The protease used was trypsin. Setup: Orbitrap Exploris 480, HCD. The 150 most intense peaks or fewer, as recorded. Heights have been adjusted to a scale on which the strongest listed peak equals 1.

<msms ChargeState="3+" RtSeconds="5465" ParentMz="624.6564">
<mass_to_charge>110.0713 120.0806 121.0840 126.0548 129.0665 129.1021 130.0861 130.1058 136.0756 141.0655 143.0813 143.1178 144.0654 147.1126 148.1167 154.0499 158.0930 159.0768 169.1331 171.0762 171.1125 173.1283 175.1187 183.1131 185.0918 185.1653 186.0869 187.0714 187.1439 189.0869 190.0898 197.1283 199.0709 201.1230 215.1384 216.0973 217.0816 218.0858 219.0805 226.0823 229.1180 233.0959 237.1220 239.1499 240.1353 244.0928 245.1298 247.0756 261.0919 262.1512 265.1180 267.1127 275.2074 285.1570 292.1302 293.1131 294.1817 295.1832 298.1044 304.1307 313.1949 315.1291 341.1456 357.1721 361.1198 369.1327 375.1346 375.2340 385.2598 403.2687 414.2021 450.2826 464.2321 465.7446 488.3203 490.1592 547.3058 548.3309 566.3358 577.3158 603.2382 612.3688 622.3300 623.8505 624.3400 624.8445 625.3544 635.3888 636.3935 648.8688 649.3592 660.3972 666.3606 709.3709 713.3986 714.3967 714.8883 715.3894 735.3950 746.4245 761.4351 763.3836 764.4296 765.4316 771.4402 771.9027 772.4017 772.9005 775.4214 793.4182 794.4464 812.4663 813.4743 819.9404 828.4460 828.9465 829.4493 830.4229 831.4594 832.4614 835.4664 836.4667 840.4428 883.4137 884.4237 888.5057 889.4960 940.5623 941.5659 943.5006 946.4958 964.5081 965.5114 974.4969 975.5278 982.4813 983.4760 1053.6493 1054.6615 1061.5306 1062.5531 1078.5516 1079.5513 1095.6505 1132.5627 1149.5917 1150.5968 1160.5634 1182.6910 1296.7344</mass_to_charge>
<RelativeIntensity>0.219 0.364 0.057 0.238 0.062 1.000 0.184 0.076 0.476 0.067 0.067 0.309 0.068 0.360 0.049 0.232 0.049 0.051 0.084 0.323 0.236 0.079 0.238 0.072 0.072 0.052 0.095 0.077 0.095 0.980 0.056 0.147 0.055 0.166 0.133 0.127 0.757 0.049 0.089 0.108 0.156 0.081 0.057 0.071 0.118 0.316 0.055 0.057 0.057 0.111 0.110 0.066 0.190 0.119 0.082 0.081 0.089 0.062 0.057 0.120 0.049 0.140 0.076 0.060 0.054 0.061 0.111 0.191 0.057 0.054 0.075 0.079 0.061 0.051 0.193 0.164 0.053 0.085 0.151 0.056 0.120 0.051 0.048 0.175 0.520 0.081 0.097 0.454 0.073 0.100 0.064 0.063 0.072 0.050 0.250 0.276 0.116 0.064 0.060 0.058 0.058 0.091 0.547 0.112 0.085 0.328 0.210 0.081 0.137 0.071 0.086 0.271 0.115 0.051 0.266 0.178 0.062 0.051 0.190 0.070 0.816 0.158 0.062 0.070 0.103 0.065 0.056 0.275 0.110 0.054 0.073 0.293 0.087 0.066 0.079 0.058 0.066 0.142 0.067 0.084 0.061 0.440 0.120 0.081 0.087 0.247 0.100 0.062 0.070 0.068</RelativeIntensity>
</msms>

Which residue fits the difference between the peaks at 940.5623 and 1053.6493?
Delta = 113.0870; match: leucine or isoleucine (L/I) (residue mass 113.0841).

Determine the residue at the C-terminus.
K, lysine.

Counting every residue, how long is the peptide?
It has 15 residues.

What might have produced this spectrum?
SEIDMNEIKVFYQKK
Assignment confidence: 0.99

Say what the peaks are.
y1 147.11, y2 275.21, y3 403.27, y4 566.34, y5 713.40, y6 812.47, y7 940.56, y8 1053.65, y9 1182.69, y10 1296.73, y10 2+ 648.87, y11 2+ 714.40, y12 2+ 771.90, y13 2+ 828.45, b2 217.08, y1-H2O 129.10, y1-NH3 130.09, y12-NH3 2+ 763.38, y13-NH3 2+ 819.94, b2-H2O 199.07, a2 189.09, internal DMN 361.12, internal MNE 375.13, internal IKVF 488.32, internal DMNE 490.16, Imm-F 120.08, Imm-Y 136.08, Imm-F 13C 121.08, y1-H2O 13C 130.11, y1 13C 148.12, a2 13C 190.09, b2 13C 218.09, y12 2+ 13C 772.40, y12 2+ 13C2 772.90, y6 13C 813.47, y13 2+ 13C 828.95, y13 2+ 13C2 829.45, y7 13C 941.57, y8 13C 1054.66

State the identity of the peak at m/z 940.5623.
Identity of m/z 940.5623: y7 - the last 7 residues (KVFYQKK), charge 1+.

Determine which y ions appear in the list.
y1, y2, y3, y4, y5, y6, y7, y8, y9, y10, y11, y12 and y13.

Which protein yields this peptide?
Annexin A1 (Anxa1, P10107), residues 304 to 318.

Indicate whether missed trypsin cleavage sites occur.
2, namely after K9 and K14.